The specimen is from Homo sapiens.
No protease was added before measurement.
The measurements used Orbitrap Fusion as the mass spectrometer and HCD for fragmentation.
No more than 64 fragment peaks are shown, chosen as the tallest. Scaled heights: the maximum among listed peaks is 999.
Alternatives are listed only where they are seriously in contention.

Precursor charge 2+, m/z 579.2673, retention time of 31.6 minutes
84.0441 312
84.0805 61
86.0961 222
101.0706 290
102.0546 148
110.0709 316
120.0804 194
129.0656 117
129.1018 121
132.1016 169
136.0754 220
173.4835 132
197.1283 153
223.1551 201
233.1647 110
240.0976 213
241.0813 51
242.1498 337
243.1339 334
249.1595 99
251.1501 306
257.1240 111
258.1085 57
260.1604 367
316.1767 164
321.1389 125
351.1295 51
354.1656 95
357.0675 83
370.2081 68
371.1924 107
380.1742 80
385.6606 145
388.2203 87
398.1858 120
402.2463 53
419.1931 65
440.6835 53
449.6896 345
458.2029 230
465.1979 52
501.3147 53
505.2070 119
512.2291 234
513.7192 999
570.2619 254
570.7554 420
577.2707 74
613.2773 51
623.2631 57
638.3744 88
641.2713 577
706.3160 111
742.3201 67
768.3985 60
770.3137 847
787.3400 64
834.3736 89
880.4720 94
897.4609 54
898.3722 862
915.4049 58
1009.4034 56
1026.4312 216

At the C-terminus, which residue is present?
L/I = leucine or isoleucine.

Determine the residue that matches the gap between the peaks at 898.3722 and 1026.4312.
Here the gap is 128.0590, a match for glutamine (Q) with its residue mass of 128.0586.

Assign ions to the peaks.
y1 +L 132.10, y2 +Q 260.16, y3 +Q 388.22, b2 +HL 251.15, b3 +M[Oxidation] 398.19, b4 +N 512.23, b5 +E 641.27, b5(2+) 321.14, b6 +E 770.31, b6(2+) 385.66, b7 +Q 898.37, b7(2+) 449.69, b8 +Q 1026.43, b8(2+) 513.72, y2-H2O 242.15, y2-NH3 243.13, y3-H2O 370.21, y3-NH3 371.19, b3-H2O 380.17, b5-CH4SO 577.27, b5-H2O 623.26, b6-CH4SO 706.32, b7-CH4SO 834.37, b7-H2O(2+) 440.68, b8-NH3 1009.40, b8-NH3(2+) 505.21, a2 223.16, a5 613.28, a6 742.32, prec-H2O(2+) 570.26, prec-NH3(2+) 570.76, EQ-H2O internal 240.10, QQ internal 257.12, EQ internal 258.11, imm. E-H2O 84.04, imm. L/I 86.10, imm. Q 101.07, imm. E 102.05, imm. H 110.07

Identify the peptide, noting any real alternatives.
HLM[Oxidation]NEEQQL
Certainty: confident
Next best: none